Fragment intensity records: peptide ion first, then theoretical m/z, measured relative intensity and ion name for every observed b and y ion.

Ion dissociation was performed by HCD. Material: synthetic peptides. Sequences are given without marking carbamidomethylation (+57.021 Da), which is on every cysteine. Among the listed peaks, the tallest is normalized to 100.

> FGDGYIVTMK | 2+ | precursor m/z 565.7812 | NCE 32
147.113 25 y1
205.097 62 b2
278.153 21 y2
320.124 23 b3
377.146 7 b4
377.712 1 y6^2+
379.201 70 y3
478.269 47 y4
540.209 5 b5
591.353 46 y5
653.293 2 b6
754.417 18 y6
811.438 45 y7
853.409 1 b8
926.465 62 y8
983.487 100 y9

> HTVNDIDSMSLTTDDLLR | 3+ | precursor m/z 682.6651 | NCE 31
175.119 21 y1
239.114 13 b2
284.130 2 b5^2+
288.203 7 y2
340.672 9 b6^2+
398.185 4 b7^2+
401.287 15 y3
441.701 10 b8^2+
452.225 7 b4
516.314 19 y4
567.252 35 b5
631.341 29 y5
680.336 27 b6
732.389 55 y6
795.363 38 b7
833.436 100 y7
882.395 35 b8
946.520 26 y8
1013.436 9 b9
1033.552 39 y9
1100.468 12 b10
1164.593 3 y10

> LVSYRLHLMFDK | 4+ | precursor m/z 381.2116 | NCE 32
147.113 100 y1
213.160 13 b2
262.140 56 y2
409.208 49 y3
435.253 12 b7^2+
437.229 19 y10^3+
540.249 37 y4
611.824 16 y9^2+
619.356 13 b5
653.333 21 y5
655.340 57 y10^2+

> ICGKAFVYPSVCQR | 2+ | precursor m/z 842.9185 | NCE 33
175.119 12 y1
274.122 31 b2
331.143 9 b3
459.238 5 b4
463.208 6 y3
530.276 28 b5
677.344 13 b6
746.361 100 y6
776.412 14 b7
786.377 16 y13^2+
909.425 94 y7
939.476 6 b8
1008.493 59 y8
1155.562 94 y9
1226.599 84 y10
1354.694 4 y11
1411.715 21 y12

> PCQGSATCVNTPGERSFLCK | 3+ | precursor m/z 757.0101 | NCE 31
147.113 21 y1
258.091 100 b2
307.143 41 y2
386.149 39 b3
420.228 11 y3
443.171 11 b4
547.277 39 y9^2+
601.240 10 b6
702.288 11 b7
784.371 19 y13^2+
834.895 17 y14^2+
862.318 15 b8
870.414 24 y15^2+
913.930 16 y16^2+
942.441 68 y17^2+
1006.470 45 y18^2+
1086.485 23 y19^2+
1093.546 70 y9
1194.594 14 y10
1308.636 30 y11
1407.705 8 y12